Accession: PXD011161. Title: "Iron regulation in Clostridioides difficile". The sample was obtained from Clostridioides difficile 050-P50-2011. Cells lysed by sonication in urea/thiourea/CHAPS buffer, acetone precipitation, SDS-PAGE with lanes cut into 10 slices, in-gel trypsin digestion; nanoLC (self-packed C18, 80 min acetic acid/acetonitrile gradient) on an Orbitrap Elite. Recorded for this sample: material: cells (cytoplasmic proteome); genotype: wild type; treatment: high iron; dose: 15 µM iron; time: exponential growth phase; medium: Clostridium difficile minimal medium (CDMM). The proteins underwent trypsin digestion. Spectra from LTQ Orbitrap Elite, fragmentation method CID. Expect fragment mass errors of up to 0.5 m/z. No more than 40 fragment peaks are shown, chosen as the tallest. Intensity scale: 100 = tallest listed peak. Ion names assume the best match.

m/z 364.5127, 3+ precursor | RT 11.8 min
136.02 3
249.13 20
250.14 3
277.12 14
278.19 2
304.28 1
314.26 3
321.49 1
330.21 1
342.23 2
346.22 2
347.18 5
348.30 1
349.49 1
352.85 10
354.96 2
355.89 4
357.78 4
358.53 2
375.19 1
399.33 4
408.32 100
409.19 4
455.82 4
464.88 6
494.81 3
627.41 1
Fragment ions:
399.33 y3 +SHR
314.26 y6++ +GGN
357.78 y7++ +S
408.32 y8++ +T
464.88 y9++ +I
277.12 b2 +YI
347.18 b7++
455.82 y9-H2O++
249.13 a2
Leading candidate: YITSGGNSHR
Assignment confidence: 0.90
Modifications: none | Chemical formula: C45H70N16O16 | Calculated monoisotopic mass: 1090.5156 Da | Mass error: +0.6 ppm | Share of listed intensity explained: 78% | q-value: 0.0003 | Observed mass: 1090.516 Da | Residues whose order the peaks leave open: G5-N7, S8-R10